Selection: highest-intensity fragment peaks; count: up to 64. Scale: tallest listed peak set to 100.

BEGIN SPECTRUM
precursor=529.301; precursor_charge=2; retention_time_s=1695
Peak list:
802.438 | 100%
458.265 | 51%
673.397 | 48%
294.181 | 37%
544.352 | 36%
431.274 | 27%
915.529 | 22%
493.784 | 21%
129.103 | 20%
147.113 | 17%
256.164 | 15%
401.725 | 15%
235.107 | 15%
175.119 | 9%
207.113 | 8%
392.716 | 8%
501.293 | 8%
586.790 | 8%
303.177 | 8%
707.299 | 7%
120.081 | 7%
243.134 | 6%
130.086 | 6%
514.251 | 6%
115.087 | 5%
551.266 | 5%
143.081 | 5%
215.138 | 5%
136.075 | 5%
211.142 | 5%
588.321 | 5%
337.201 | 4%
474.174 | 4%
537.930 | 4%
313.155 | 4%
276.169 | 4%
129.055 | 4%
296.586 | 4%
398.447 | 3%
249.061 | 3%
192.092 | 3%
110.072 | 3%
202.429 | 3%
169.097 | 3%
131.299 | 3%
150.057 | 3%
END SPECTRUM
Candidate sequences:
1. AAIEEIKQR, probability 99%
Precursor neutral mass: 1056.587 Da | Order not fixed by the main ion series: none
Explained peaks: 175.119 y1 | 303.177 y2 | 431.274 y3 | 544.352 y4 | 673.397 y5 | 337.201 y5^2 | 802.438 y6 | 401.725 y6^2 | 915.529 y7 | 458.265 y7^2 | 493.784 y8^2 | 143.081 b2 | 256.164 b3 | 514.251 b5 | 392.716 y6-H2O^2 | 115.087 a2 | 215.138 internal-IE-CO | 243.134 internal-IE

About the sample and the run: Sampled organism(s): Homo sapiens. The digesting enzyme was trypsin. The spectra were recorded with HCD fragmentation.